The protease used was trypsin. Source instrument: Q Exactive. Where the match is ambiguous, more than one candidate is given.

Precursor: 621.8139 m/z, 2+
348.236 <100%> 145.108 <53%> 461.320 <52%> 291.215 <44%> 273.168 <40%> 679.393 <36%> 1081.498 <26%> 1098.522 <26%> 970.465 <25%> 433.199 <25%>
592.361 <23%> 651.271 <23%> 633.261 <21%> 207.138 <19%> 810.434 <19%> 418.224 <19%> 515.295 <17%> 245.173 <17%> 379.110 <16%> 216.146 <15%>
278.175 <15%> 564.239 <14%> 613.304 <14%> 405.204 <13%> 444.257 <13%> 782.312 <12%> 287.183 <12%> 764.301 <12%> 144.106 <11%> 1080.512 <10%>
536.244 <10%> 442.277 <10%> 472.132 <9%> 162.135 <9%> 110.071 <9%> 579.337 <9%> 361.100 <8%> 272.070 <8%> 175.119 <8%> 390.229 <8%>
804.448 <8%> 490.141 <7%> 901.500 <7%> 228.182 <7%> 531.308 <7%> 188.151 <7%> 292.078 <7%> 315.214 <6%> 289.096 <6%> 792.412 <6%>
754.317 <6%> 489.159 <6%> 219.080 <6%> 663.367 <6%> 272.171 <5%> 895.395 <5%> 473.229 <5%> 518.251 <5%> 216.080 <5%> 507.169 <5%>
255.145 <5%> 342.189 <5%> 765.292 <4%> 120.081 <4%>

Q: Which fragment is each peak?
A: 291.22 -> y1 +K[+144.1021] | 348.24 -> y2 +G | 461.32 -> y3 +L | 592.36 -> y4 +M | 679.39 -> y5 +S | 810.43 -> y6 +M | 970.47 -> y7 +C[+57.0215] | 273.17 -> b1 +[+144.1021]-Q | 433.20 -> b2 +C[+57.0215] | 564.24 -> b3 +M | 651.27 -> b4 +S | 782.31 -> b5 +M | 895.40 -> b6 +L | 633.26 -> b4-H2O | 764.30 -> b5-H2O | 765.29 -> b5-NH3 | 245.17 -> a1 | 405.20 -> a2 | 536.24 -> a3 | 754.32 -> a5 | 613.30 -> p-NH3 2+ | 219.08 -> internal MS | 292.08 -> internal C[+57.0215]M | 361.10 -> internal C[+57.0215]MS-H2O | 379.11 -> internal C[+57.0215]MS | 145.11 -> intact tag

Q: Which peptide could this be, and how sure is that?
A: {"[+144.1021]-QC[+57.0215]MSMLGK[+144.1021]": "99%"}

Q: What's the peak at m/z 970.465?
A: Ion: y7. m/z: 970.465. Corresponds to the last 7 residues (CMSMLGK), charge 1+.